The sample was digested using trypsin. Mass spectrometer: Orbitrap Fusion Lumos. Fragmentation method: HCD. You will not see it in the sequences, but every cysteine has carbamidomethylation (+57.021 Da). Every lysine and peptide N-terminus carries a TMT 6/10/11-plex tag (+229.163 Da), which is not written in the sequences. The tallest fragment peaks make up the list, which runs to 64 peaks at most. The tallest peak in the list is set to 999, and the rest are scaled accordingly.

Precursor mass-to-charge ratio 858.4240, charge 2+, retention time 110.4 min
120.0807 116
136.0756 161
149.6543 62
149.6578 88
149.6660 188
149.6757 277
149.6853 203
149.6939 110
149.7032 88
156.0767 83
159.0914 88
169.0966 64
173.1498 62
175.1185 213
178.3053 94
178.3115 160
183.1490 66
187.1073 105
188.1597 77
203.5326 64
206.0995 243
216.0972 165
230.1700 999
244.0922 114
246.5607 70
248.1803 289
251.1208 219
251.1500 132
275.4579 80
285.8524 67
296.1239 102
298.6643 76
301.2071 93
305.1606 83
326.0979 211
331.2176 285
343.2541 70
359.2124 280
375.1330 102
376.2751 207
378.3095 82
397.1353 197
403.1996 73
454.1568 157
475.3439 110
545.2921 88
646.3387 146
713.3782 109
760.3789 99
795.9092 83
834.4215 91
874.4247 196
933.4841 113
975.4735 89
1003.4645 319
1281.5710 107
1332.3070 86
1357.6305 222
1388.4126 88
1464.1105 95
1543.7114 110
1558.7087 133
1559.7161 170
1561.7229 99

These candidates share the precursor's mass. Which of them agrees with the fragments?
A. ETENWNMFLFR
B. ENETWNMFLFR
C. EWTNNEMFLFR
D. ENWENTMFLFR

Candidate C. b and y ions matched to peaks: 6 for A, 6 for B, 10 for C and 6 for D.

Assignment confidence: very strong, 99%
Ion assignments:
* 175.12 = y1
* 713.38 = y5
* 1357.63 = y10
* 359.21 = b1
* 545.29 = b2
* 646.34 = b3
* 760.38 = b4
* 874.42 = b5
* 1003.46 = b6
* 1281.57 = b8
* 305.16 = y2-NH3
* 331.22 = a1
* 975.47 = a6
* 375.13 = internal NEM
* 120.08 = imm(F)
* 159.09 = imm(W)
* 230.17 = tag ion